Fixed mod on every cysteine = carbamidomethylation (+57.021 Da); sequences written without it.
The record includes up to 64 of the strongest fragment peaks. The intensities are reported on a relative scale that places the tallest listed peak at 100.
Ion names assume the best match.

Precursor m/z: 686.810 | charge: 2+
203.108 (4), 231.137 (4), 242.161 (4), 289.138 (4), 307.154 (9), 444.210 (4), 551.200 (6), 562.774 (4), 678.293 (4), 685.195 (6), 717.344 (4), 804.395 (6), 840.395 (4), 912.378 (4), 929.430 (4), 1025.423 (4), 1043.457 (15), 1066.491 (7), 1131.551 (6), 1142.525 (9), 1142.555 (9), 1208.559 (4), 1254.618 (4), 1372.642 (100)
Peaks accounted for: 444.210 = b4 | 678.293 = precursor-NH3²⁺ | 804.395 = b7-H2O | 912.378 = y7-NH3 | 929.430 = y7 | 1043.457 = y8 | 1066.491 = b9 | 1142.525 = y9
Candidates:
1) TEVNQIHEDCK, fairly high
Mods: only the fixed ones; Backbone bonds with an ion: 4 of 10; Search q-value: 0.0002; Protein's organism: Mus musculus

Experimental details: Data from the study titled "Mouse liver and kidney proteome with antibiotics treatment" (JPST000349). In terms of species, the sample is from Mus musculus. Enzyme: trypsin. The instrument was TripleTOF 5600.